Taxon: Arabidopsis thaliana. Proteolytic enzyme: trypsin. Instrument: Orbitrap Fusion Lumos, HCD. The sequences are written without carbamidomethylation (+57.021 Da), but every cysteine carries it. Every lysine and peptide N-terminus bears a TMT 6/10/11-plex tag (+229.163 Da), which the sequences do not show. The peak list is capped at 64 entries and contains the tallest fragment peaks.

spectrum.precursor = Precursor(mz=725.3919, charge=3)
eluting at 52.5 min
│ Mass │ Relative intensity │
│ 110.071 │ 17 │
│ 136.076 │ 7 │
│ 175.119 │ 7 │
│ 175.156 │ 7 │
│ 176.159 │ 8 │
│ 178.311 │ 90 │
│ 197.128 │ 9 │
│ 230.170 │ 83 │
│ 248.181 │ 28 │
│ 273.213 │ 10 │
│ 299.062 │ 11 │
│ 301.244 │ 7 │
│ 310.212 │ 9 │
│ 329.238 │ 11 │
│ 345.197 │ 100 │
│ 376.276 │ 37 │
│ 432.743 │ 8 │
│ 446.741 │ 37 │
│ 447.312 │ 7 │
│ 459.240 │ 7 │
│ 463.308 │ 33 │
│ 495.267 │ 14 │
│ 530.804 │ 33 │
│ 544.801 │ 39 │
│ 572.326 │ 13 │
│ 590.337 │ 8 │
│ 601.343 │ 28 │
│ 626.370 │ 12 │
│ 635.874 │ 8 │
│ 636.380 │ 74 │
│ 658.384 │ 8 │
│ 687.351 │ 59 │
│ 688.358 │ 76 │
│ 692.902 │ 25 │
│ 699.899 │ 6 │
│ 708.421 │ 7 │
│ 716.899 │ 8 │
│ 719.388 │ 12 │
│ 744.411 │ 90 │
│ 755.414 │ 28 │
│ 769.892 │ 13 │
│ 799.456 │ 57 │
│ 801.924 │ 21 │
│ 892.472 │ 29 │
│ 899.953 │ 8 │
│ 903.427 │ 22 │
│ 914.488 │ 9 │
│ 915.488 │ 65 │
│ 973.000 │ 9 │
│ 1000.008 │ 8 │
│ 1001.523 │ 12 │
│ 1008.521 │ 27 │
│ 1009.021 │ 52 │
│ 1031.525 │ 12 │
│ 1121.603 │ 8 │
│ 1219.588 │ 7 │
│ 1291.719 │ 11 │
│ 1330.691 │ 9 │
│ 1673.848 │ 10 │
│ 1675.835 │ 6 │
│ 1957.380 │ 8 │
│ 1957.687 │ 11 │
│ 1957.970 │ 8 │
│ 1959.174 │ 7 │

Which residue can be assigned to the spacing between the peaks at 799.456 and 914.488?
Spacing 115.032 -> aspartate (D), residue mass 115.027.

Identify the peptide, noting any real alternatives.
N(deam)GGIDTDKDYPYK
Assignment confidence: high

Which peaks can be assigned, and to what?
136.076 -> imm(Y) | 230.170 -> intact tag | 345.197 -> b1+ | 376.276 -> y1+ | 459.240 -> b3+ | 572.326 -> b4+ | 687.351 -> b5+ | 688.358 -> b9++ | 719.388 -> parent-H2O+++ | 744.411 -> y8++ | 769.892 -> b10++ | 799.456 -> y4+ | 801.924 -> y9++ | 899.953 -> b12++ | 903.427 -> b7+ | 914.488 -> y5+ | 915.488 -> y12++

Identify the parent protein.
Cysteine proteinase RD21A (RD21A, P43297), residues 215 to 227 (shared; other genes: 2).

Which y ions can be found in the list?
y1, y4, y5, y8, y9 and y12.

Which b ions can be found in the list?
b1, b3, b4, b5, b7, b9, b10 and b12.

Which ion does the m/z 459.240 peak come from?
The peak at m/z 459.240 is b3+: the first 3 residues (NGG), charge 1+.